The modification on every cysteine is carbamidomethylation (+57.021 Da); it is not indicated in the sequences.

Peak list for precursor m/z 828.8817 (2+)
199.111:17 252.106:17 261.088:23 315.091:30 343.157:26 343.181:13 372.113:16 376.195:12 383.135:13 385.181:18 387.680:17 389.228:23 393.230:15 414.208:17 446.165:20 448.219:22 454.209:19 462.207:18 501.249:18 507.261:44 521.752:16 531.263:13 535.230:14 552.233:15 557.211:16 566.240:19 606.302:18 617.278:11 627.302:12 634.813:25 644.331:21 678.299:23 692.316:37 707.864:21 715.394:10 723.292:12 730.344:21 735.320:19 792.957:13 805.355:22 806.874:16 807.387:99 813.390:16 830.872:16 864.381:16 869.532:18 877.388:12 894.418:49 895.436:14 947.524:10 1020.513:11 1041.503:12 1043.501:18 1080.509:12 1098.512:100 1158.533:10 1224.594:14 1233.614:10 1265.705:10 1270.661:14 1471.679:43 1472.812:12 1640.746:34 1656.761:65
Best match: WSDGLGFSYHNFAR, probability 99%
Mods: none; Elemental formula: C77H101N21O21; Precursor error: +0.5 ppm; Intensity explained: 41%; Bonds covered: 10 of 13; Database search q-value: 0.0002; From protein: C-type mannose receptor 2 (Mrc2, Q64449); Location: 760-773; Observed mass: 1655.749 Da; Order taken from the database: W1-S2, F12-R14
Annotated peaks: 393.23 (y3), 507.26 (y4), 644.33 (y5), 807.39 (y6), 894.42 (y7), 1041.50 (y8), 1098.51 (y9), 606.30 (y10 2+), 634.81 (y11 2+), 692.32 (y12 2+), 446.17 (b4), 376.20 (y3-NH3), 627.30 (y5-NH3), 877.39 (y7-NH3), 1080.51 (y9-H2O), 1656.76 (precursor), 535.23 (FSYH internal)

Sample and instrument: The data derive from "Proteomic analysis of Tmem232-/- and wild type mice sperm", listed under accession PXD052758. Sampled organism(s): Mus musculus. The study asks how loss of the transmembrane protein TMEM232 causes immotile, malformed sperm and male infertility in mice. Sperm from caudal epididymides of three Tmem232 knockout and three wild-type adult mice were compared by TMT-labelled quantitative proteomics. The sample: material: sperm from caudal epididymis; time: 8 weeks old; multiplexed genotypes: Tmem232 knockout and wild type. The sample was digested using trypsin. What were the spectra measured on? timsTOF Pro. Multiply charged fragments may be listed at their singly charged m/z, since the data were charge-deconvoluted.